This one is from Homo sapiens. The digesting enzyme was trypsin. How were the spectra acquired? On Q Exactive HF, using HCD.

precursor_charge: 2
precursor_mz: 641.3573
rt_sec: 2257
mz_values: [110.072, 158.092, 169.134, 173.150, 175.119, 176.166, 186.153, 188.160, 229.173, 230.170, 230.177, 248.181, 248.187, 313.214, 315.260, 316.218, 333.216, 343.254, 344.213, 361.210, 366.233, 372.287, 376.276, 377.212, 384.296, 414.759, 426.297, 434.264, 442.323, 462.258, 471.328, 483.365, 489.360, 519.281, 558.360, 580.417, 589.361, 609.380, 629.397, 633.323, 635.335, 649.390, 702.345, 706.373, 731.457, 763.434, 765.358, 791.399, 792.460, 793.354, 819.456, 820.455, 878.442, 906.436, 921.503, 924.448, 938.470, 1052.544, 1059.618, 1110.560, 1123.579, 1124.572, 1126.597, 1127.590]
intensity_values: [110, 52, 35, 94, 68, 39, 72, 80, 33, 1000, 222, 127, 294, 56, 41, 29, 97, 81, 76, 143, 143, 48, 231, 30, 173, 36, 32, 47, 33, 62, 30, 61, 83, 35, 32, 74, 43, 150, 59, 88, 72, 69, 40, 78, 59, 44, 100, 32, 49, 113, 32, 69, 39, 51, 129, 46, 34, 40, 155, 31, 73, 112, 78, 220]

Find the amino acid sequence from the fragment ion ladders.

The precursor ion (m/z 641.3573, charge 2+) has a neutral mass of 1280.700 Da.

From the C-terminus, the y series, with water plus one proton (19.018) as its origin:
y1 376.276: +357.258 = K(+229.16)
y2 489.360: +113.084 = L/I
y3 649.390: +160.030 = C(+57.02)
y4 763.434: +114.044 = N
y5 820.455: +57.021 = G
y6 921.503: +101.048 = T
What is left from the last y ion to MH+: 360.20 = M with the terminal +229.16

b series, N-terminal end first, starting from the mass of a proton (1.007):
b1 361.210: +360.203 = M with the terminal +229.16
b2 462.258: +101.048 = T
b3 519.281: +57.023 = G
b4 633.323: +114.042 = N
b5 793.354: +160.031 = C(+57.02)
b6 906.436: +113.082 = L/I
Final b -> MH+ less water: 357.26 = K(+229.16)

Matched to [TMT6plex]-MTGNC[Carbamidomethyl]LK[TMT6plex], 1280.699 Da calc. Note that the steps do not separate L from I.

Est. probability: 99%
Explained peaks: whole tag (230.17), y1 (376.28), b1 (361.21), y6 (921.50), b5 (793.35), a5 (765.36), a1 (333.22), b4 (633.32), y2 (489.36), y5 (820.46), y3 (649.39), b2 (462.26), b6 (906.44), a2 (434.26), y4 (763.43), a6 (878.44), b3 (519.28)